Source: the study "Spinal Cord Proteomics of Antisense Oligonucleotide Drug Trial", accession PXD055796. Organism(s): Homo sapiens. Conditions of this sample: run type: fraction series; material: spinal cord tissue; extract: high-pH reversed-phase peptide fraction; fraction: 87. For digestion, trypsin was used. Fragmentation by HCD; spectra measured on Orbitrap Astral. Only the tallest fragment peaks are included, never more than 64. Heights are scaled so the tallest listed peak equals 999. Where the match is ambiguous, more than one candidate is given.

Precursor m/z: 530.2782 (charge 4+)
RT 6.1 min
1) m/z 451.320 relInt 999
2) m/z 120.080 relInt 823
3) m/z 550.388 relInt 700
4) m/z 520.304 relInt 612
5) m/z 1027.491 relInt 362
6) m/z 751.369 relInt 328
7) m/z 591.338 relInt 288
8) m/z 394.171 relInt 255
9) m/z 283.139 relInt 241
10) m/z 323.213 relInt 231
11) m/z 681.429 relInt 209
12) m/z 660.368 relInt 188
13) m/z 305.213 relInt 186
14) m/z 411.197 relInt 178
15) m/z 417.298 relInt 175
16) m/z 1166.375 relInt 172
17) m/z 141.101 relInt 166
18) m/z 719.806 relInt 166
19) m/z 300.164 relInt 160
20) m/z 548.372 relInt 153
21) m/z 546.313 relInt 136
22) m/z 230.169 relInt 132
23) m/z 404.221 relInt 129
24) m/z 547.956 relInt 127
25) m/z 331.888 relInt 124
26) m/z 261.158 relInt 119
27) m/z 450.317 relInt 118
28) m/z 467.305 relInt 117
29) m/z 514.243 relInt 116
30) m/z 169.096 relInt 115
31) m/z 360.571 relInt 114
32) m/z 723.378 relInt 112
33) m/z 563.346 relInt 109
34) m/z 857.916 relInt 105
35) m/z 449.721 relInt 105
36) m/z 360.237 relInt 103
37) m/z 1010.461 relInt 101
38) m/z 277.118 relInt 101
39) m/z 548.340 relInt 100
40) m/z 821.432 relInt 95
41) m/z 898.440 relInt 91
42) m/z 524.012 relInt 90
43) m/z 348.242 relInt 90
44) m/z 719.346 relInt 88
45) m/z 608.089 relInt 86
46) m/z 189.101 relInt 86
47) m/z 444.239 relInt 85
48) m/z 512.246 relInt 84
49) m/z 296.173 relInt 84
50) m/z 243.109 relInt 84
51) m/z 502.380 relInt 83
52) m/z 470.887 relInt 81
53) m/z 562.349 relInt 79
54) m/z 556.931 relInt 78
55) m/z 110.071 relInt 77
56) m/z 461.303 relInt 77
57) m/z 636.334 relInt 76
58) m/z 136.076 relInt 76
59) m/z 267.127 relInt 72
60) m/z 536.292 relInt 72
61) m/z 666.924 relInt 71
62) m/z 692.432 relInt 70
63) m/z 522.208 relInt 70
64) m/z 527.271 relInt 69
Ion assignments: 451.320 is y1 +K[+304.2071]; 550.388 is y2 +V; 681.429 is y3 +M; 546.313 is y7++; 520.304 is b2 +[+304.2071]-TN; 591.338 is b3 +A; 751.369 is b4 +C[+57.0215]; 898.440 is b5 +F; 1027.491 is b6 +E; 1010.461 is b6-NH3; 563.346 is a3; 723.378 is a4; 141.101 is internal PA-CO; 169.096 is internal PA; 243.109 is internal NQ; 277.118 is internal FE; 283.139 is internal PAN; 411.197 is internal PANQ; 120.080 is F immonium; 305.213 is cleaved tag
Leading candidate: [+304.2071]-TNAC[+57.0215]FEPANQMVK[+304.2071]
Chance of being right: 99%
PTMs: a TMTpro tag on the N-terminus, carbamidomethylation on C4 and a TMTpro tag on K13
Calculated mass: 2117.0895 Da
Share of listed intensity explained: 55%
Bond coverage: 8 of 12